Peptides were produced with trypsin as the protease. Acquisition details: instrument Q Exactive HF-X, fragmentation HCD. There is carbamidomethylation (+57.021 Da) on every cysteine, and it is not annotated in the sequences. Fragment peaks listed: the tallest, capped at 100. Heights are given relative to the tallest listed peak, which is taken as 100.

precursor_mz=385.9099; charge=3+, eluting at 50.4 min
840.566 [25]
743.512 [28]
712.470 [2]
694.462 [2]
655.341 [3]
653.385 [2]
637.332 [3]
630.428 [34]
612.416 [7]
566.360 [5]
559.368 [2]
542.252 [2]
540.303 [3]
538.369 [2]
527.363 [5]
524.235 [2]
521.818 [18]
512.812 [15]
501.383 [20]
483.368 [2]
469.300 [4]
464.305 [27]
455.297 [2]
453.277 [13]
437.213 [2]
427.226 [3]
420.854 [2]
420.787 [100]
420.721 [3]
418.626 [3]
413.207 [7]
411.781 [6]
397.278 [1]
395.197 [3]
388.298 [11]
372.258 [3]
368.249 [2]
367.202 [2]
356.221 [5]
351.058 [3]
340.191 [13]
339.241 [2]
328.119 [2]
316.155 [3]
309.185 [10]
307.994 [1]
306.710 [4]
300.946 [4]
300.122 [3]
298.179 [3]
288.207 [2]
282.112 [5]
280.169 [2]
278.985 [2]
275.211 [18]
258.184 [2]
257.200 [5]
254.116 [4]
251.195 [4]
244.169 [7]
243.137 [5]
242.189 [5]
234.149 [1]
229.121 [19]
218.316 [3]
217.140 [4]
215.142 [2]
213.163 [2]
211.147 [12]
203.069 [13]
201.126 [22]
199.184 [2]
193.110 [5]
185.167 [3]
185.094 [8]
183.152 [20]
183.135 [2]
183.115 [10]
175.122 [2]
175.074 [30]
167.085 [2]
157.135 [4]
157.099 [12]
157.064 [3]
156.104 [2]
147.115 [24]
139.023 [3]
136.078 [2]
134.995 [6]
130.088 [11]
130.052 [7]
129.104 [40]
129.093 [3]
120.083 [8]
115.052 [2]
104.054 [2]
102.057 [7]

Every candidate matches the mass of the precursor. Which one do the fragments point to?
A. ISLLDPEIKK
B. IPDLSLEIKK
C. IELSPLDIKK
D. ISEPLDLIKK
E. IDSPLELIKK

Candidate E.

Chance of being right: 99%
Matched peaks:
147.115 → y1
275.211 → y2
388.298 → y3
501.383 → y4
251.195 → y4 2+
630.428 → y5
743.512 → y6
372.258 → y6 2+
840.566 → y7
420.787 → y7 2+
464.305 → y8 2+
521.818 → y9 2+
229.121 → b2
316.155 → b3
413.207 → b4
655.341 → b6
129.104 → y1-H2O
130.088 → y1-NH3
257.200 → y2-H2O
258.184 → y2-NH3
612.416 → y5-H2O
306.710 → y5-H2O 2+
411.781 → y7-H2O 2+
455.297 → y8-H2O 2+
512.812 → y9-H2O 2+
395.197 → b4-H2O
637.332 → b6-H2O
201.126 → a2
157.099 → SP-CO internal
167.085 → SP-H2O internal
175.074 → DS-CO internal
183.152 → PL-CO internal
185.094 → SP internal
203.069 → DS internal
211.147 → PL internal
215.142 → LE-CO internal
242.189 → IK internal
243.137 → LE internal
280.169 → SPL-H2O internal
282.112 → DSP-H2O internal
298.179 → SPL internal
300.122 → DSP internal
340.191 → PLE internal
356.221 → LEL internal
427.226 → SPLE internal
453.277 → PLEL internal
566.360 → PLELI internal
694.462 → PLELIK internal
102.057 → imm E